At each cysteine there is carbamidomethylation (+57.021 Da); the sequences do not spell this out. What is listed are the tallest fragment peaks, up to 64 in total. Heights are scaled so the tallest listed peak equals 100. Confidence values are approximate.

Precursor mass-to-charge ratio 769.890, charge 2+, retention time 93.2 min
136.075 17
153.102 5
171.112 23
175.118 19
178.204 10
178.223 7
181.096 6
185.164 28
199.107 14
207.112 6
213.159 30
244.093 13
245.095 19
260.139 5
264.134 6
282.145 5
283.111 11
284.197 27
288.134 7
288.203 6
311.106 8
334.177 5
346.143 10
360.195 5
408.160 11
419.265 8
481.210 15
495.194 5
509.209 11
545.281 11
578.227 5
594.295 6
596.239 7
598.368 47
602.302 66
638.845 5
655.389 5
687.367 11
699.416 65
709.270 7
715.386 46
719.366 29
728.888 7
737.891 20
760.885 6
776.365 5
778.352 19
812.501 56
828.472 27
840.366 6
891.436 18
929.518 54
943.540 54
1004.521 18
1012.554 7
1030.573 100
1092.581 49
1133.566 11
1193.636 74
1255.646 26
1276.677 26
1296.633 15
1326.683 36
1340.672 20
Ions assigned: [(175.118, "y1 +R"), (288.203, "y2 +L"), (598.368, "y5 +PNV"), (699.416, "y6 +T"), (812.501, "y7 +I"), (943.540, "y8 +M"), (1030.573, "y9 +S"), (1193.636, "y10 +Y"), (1340.672, "y11 +M[+15.9949]"), (719.366, "y12^2 +P"), (199.107, "b2 +TP"), (346.143, "b3 +M[+15.9949]"), (509.209, "b4 +Y"), (596.239, "b5 +S"), (840.366, "b7 +MI"), (1012.554, "y9-H2O"), (1276.677, "y11-CH4SO"), (687.367, "y12-CH4SO^2"), (181.096, "b2-H2O"), (282.145, "b3-CH4SO"), (578.227, "b5-H2O"), (709.270, "b6-H2O"), (776.365, "b7-CH4SO"), (171.112, "a2"), (481.210, "a4"), (737.891, "precursor-CH4SO^2"), (760.885, "precursor-H2O^2"), (185.164, "int VL-CO"), (213.159, "int VL"), (245.095, "int PM[+15.9949]"), (283.111, "int M[+15.9949]Y-CO"), (311.106, "int M[+15.9949]Y"), (408.160, "int PM[+15.9949]Y"), (495.194, "int PM[+15.9949]YS"), (136.075, "Imm-Y")]
Peptide candidates:
#1 TPM[+15.9949]YSMITPNVLR (very strong)
Mods: oxidation on M3
Molecular formula: C67H111N17O20S2
Share of listed intensity explained: 60%
Bond coverage: 10 of 12
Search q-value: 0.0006
Observed mass: 1537.765 Da
Cleavage: one end was not made by the enzyme
Residues whose order the peaks leave open: P9-V11

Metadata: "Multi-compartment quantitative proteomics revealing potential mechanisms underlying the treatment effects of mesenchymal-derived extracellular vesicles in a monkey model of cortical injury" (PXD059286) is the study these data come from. organism=Macaca mulatta. Aged female rhesus monkeys received a cortical injury to the hand area of primary motor cortex and were given intravenous vehicle (PBS) or mesenchymal stromal cell-derived extracellular vesicles; brain tissue, CSF and plasma proteomes were profiled over time. These runs are depleted plasma collected 14 days after injury, before the second infusion, from six monkeys. Conditions of this sample: material: depleted plasma; health: cortical injury of primary motor cortex; time: 14 days after injury (before second infusion). The digestion used trypsin. Instrument: Orbitrap Fusion Lumos (fragmentation by HCD).